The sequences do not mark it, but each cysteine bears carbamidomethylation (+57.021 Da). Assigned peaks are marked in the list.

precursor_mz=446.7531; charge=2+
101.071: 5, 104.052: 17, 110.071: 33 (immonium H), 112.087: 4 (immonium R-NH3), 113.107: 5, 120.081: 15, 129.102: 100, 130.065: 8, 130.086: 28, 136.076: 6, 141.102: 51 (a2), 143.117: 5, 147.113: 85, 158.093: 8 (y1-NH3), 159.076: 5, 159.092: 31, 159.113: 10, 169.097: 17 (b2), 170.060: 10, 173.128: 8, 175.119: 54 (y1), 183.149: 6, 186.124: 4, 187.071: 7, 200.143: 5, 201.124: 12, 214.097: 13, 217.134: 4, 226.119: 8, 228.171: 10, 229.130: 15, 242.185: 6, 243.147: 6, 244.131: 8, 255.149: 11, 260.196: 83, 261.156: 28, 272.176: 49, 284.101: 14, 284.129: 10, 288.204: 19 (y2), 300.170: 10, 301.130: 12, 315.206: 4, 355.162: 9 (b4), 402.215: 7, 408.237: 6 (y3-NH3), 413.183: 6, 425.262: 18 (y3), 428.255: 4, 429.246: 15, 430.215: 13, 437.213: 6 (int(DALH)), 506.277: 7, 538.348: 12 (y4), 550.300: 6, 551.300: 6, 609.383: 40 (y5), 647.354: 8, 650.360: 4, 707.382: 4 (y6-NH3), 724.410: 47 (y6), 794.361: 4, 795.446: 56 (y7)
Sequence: PADALHIR (very strong, 99%)
Mods: none
Formula: C39H65N13O11
Matched intensity: 34%
Bonds covered: 7 of 7
Organism: Cupriavidus metallidurans
Specificity: one end was not made by the enzyme
Order not shown by the fragments: none

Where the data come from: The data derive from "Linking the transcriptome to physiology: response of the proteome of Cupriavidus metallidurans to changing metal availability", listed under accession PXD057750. Source species: Cupriavidus metallidurans CH34. Sample conditions: medium: Tris-buffered mineral salt medium with sodium gluconate. The proteins had been digested by trypsin. Instrument and fragmentation method: Orbitrap Exploris 480, HCD.